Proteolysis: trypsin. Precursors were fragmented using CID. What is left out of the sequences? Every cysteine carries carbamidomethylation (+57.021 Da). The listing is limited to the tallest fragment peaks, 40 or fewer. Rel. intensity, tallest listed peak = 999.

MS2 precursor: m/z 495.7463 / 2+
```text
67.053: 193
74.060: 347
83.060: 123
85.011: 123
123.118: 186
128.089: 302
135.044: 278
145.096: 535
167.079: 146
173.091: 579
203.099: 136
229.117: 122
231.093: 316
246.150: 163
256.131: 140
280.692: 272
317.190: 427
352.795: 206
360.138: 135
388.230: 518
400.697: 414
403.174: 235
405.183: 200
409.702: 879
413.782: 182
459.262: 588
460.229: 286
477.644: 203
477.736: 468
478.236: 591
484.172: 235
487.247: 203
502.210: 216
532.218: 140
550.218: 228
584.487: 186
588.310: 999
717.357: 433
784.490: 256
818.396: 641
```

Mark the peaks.
immonium T (74.06); a2 (145.10); b2 (173.09); b3-H2O (256.13); y3 (317.19); TEE internal (360.14); y4 (388.23); y8-H2O^2 (400.70); y8^2 (409.70); y5 (459.26); y9^2 (460.23); b5 (532.22); y6 (588.31); y7 (717.36); y8 (818.40)

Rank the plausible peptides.
ATTEEAAAAR (99%)

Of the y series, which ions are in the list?
y3, y4, y5, y6, y7, y8 and y9.